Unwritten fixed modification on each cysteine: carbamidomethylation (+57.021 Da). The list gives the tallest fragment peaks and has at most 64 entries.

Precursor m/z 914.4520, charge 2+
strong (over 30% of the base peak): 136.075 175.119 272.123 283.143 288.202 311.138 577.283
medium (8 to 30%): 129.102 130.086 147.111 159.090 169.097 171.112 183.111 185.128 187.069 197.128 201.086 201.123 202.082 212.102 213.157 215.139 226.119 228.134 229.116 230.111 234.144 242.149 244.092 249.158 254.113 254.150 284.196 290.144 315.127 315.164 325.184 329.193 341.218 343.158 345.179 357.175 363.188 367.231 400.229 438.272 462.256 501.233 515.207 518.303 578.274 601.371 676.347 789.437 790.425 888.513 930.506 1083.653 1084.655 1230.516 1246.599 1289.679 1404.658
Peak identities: y1 (147.11), y2 (234.14), y3 (363.19), y4 (462.26), y5 (577.28), y6 (676.35), y7 (789.44), y8 (888.51), y12 (1289.68), b2 (311.14), y1-H2O (129.10), y1-NH3 (130.09), y3-H2O (345.18), a2 (283.14), int(GEQ) (315.13), int(QVL) (341.22), int(EQV) (357.18), imm Y (136.08)
Ranked matches:
* FYLDSGEQVLVDVESK (99%)
PTMs: none
Elemental formula: C82H126N18O29
Mass error: -2.4 ppm
Backbone bonds with an ion: 10 of 15
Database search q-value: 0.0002
Neutral mass: 1826.889 Da

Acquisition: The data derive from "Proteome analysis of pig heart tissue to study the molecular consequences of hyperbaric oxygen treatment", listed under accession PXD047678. Sampled organism(s): Sus scrofa domesticus. Protein digestion was performed with trypsin. Acquisition details: instrument Q Exactive, fragmentation HCD.